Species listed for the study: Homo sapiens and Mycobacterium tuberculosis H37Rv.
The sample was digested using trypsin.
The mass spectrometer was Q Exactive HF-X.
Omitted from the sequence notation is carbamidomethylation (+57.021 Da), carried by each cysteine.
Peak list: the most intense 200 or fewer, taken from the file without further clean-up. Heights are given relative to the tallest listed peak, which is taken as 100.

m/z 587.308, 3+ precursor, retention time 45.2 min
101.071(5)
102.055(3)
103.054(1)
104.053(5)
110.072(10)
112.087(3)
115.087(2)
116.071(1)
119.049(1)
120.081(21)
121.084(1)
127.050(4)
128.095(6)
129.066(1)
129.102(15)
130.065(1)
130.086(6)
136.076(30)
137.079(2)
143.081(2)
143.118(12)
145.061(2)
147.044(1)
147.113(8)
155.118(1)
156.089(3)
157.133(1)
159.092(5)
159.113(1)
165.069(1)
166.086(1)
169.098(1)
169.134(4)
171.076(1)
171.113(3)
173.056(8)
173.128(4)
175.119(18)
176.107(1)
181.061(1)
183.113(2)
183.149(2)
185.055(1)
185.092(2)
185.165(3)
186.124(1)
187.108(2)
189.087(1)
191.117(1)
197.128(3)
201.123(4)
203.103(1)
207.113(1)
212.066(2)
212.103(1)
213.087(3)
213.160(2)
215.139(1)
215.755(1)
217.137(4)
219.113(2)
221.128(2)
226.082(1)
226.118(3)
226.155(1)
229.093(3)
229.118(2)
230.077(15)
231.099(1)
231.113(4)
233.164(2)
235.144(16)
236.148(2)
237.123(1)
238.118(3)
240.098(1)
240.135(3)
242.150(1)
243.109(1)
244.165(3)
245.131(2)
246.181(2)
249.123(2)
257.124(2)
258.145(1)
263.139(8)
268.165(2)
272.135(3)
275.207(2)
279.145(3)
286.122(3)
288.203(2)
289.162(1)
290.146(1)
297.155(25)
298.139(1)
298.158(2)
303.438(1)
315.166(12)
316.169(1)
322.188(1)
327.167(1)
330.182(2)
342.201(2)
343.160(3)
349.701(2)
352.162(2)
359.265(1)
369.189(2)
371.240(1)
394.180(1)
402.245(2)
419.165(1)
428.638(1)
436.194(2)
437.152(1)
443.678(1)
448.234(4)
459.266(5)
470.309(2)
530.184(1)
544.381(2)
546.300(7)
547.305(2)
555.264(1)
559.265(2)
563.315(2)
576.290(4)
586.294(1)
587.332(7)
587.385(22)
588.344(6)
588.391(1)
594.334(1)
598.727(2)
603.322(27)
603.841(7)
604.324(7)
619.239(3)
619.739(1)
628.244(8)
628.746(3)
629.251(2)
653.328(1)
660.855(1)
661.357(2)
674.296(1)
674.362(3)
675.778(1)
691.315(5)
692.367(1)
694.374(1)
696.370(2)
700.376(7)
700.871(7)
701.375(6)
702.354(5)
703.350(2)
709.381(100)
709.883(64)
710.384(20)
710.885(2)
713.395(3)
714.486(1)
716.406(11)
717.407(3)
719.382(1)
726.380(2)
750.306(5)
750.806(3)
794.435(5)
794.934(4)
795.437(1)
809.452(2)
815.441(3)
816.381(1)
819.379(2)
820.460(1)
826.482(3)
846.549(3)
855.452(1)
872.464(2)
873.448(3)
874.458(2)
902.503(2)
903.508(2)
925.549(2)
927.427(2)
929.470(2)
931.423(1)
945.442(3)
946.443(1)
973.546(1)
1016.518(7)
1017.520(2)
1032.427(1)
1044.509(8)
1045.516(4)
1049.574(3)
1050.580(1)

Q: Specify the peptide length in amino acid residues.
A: Length: 17 residues.

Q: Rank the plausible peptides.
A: GDGIPDRFSVLGSGLNR [99%]

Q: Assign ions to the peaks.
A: 709.381 -> y13^2+, 709.883 -> y13^2+ isotope, 603.322 -> y6, 120.081 -> imm F, 710.384 -> y13^2+ 2nd isotope, 175.119 -> y1, 230.077 -> b3, 143.118 -> int GI-28, 315.166 -> a4, 716.406 -> y7, 173.056 -> b2, 1044.509 -> b10, 700.376 -> y13-18^2+, 604.324 -> y6 isotope, 1016.518 -> a10, 546.300 -> y5, 459.266 -> y4, 702.354 -> int PDRFSV, 794.435 -> y15^2+, 794.934 -> y15^2+ isotope, 1045.516 -> b10 isotope, 240.135 -> int LGS-18, 272.135 -> y2-17, 112.087 -> imm R-17, 171.113 -> int GI, 1049.574 -> y10, 717.407 -> y7 isotope, 945.442 -> b9, 213.087 -> int PD, 343.160 -> b4, 185.165 -> int VL-28, 1017.520 -> a10 isotope, 187.108 -> int SV, 902.503 -> y9, 710.885 -> y13^2+ 3rd isotope, 547.305 -> y5 isotope, 185.092 -> int PD-28, 903.508 -> y9 isotope, 145.061 -> a2, 369.189 -> int PDR, 212.066 -> b3-18, 268.165 -> int GIP, 402.245 -> y3, 213.160 -> int VL, 927.427 -> b9-18, 349.701 -> y7-18^2+, 289.162 -> y2, 594.334 -> y11-18^2+, 660.855 -> y12^2+, 159.113 -> int SV-28, 1050.580 -> y10 isotope, 316.169 -> a4 isotope, 121.084 -> imm F isotope, 795.437 -> y15^2+ 2nd isotope, 946.443 -> b9 isotope, 258.145 -> int LGS, 169.098 -> int SV-18

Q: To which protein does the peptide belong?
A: Immunoglobulin lambda variable 9-49 (IGLV9-49, A0A0B4J1Y8, Homo sapiens), residues 79 to 95.